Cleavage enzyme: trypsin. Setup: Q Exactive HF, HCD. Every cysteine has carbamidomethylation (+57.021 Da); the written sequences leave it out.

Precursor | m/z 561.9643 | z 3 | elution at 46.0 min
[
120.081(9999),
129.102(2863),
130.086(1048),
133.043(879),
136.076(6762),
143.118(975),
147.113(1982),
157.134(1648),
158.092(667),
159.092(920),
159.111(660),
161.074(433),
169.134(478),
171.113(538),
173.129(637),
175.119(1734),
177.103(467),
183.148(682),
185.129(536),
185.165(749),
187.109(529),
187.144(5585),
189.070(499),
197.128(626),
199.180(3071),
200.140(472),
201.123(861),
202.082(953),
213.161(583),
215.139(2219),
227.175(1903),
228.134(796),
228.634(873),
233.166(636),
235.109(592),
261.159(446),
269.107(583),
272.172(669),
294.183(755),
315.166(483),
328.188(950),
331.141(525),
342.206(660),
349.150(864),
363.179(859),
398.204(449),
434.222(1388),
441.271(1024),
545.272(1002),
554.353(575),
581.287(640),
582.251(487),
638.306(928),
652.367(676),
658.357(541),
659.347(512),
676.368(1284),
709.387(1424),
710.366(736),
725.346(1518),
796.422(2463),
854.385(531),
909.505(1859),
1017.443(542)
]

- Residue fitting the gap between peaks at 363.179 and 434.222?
  The peaks are 71.043 apart, matching alanine (A) with residue mass 71.037.

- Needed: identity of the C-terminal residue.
  It is arginine (R).

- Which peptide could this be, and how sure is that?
  LIVDLIYESGFAGMR [0.99]

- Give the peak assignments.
  175.119 (y1 +R), 363.179 (y3 +GM), 434.222 (y4 +A), 581.287 (y5 +F), 638.306 (y6 +G), 725.346 (y7 +S), 854.385 (y8 +E), 1017.443 (y9 +Y), 227.175 (b2 +LI), 441.271 (b4 +VD), 554.353 (b5 +L), 158.092 (y1-NH3), 199.180 (a2), 161.074 (int(GM-CO)), 185.165 (int(IV-CO)), 189.070 (int(GM)), 213.161 (int(IV)), 328.188 (int(IVD)), 120.081 (imm(F)), 136.076 (imm(Y))

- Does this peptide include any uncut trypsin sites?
  No, none.

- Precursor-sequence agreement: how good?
  We calculate m/z 561.9640, so the error is +0.5 ppm.